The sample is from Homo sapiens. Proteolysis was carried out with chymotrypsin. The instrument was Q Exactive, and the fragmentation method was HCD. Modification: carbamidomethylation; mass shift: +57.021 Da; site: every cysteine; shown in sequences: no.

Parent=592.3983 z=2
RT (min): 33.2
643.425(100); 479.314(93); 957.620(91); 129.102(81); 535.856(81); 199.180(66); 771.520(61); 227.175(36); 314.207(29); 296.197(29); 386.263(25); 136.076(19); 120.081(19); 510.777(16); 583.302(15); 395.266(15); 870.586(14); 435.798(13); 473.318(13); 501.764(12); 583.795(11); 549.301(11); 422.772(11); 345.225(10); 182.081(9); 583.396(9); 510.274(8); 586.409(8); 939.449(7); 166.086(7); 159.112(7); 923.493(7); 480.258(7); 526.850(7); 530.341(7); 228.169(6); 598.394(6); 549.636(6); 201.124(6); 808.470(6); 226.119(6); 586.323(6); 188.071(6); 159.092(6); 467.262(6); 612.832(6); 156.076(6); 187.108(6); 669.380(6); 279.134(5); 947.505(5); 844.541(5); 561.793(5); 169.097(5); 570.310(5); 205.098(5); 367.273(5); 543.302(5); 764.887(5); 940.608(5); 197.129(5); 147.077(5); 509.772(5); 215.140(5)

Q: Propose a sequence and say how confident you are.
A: {"IISVKGIKGRL": "confident, 99%"}

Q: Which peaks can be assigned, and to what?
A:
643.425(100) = y6; 479.314(93) = y9 2+; 957.620(91) = y9; 129.102(81) = ?; 535.856(81) = y10 2+; 199.180(66) = a2; 771.520(61) = y7; 227.175(36) = b2; 314.207(29) = b3; 296.197(29) = b3-H2O; 386.263(25) = y7 2+; 136.076(19) = ?; 120.081(19) = ?; 510.777(16) = ?; 583.302(15) = ?; 395.266(15) = b4-H2O; 870.586(14) = y8; 435.798(13) = y8 2+; 473.318(13) = y4; 501.764(12) = ?; 583.795(11) = ?; 549.301(11) = ?; 422.772(11) = ?; 345.225(10) = y3; 182.081(9) = ?; 583.396(9) = prec-H2O 2+; 510.274(8) = ?; 586.409(8) = y5; 939.449(7) = ?; 166.086(7) = ?; 159.112(7) = int(SV-CO); 923.493(7) = ?; 480.258(7) = ?; 526.850(7) = b10 2+; 530.341(7) = ?; 228.169(6) = int(VK); 598.394(6) = b6; 549.636(6) = ?; 201.124(6) = int(IS); 808.470(6) = ?; 226.119(6) = ?; 586.323(6) = ?; 188.071(6) = ?; 159.092(6) = ?; 467.262(6) = ?; 612.832(6) = ?; 156.076(6) = ?; 187.108(6) = int(SV); 669.380(6) = ?; 279.134(5) = ?; 947.505(5) = ?; 844.541(5) = ?; 561.793(5) = ?; 169.097(5) = int(SV-H2O); 570.310(5) = ?; 205.098(5) = ?; 367.273(5) = ?; 543.302(5) = ?; 764.887(5) = ?; 940.608(5) = ?; 197.129(5) = ?; 147.077(5) = ?; 509.772(5) = ?; 215.140(5) = ?

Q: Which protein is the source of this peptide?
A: Large ribosomal subunit protein uL14 (RPL23, P62829), residues 39 to 49.

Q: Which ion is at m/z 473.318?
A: Ion y4 is the peak at m/z 473.318: the last 4 residues (KGRL), charge 1+.

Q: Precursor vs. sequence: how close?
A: From the calculated m/z, 592.3979, an error of +0.7 ppm follows.

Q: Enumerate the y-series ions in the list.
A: y3, y4, y5, y6, y7, y8, y9 and y10.